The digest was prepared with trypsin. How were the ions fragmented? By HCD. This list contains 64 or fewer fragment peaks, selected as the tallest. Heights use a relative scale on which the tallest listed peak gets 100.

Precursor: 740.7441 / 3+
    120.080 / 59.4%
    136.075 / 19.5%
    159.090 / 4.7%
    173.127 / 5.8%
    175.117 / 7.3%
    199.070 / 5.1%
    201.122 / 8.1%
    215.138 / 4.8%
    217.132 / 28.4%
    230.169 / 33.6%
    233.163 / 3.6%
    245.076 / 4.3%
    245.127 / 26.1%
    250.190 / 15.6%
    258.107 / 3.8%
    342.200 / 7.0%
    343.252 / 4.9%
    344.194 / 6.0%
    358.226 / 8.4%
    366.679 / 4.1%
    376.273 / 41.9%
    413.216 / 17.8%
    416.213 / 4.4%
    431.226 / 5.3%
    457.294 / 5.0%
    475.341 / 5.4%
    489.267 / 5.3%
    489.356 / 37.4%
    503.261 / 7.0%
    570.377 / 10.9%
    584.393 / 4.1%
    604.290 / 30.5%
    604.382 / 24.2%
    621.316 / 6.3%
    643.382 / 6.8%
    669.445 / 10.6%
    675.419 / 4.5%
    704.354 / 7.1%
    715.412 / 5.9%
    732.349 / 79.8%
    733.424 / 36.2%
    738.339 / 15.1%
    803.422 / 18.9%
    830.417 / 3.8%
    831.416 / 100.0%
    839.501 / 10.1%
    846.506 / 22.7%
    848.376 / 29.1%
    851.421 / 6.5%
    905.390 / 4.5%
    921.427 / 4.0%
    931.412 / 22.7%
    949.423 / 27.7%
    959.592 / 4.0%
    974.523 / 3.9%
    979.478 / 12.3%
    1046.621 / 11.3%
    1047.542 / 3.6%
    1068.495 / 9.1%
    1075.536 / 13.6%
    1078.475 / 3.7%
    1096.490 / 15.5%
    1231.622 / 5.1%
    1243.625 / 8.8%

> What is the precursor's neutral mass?
By the relation M = (m/z − 1.00728) × 3, M is 2219.210 Da.

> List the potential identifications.
  [TMT6plex]-QMDQVPFVSLIEDLK[TMT6plex], probability 99%

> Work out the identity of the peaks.
120.080 [Imm-F], 173.127 [int SL-CO], 201.122 [int SL], 217.132 [int PF-CO], 230.169 [tag ion], 245.076 [int ED], 245.127 [int PF], 344.194 [int VPF], 358.226 [b1], 376.273 [y1], 431.226 [int PFVS], 489.267 [b2], 489.356 [y2], 604.290 [b3], 604.382 [y3], 704.354 [a4], 715.412 [y4-H2O], 732.349 [b4], 733.424 [y4], 803.422 [a5], 831.416 [b5], 846.506 [y5], 959.592 [y6], 1046.621 [y7], 1047.542 [a7], 1075.536 [b7], 1243.625 [b9-H2O]

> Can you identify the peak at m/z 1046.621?
The peak at m/z 1046.621 comes from y7, that is, the last 7 residues (SLIEDLK), charge 1+.

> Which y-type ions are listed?
y1, y2, y3, y4, y5, y6 and y7.

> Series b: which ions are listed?
b1, b2, b3, b4, b5 and b7.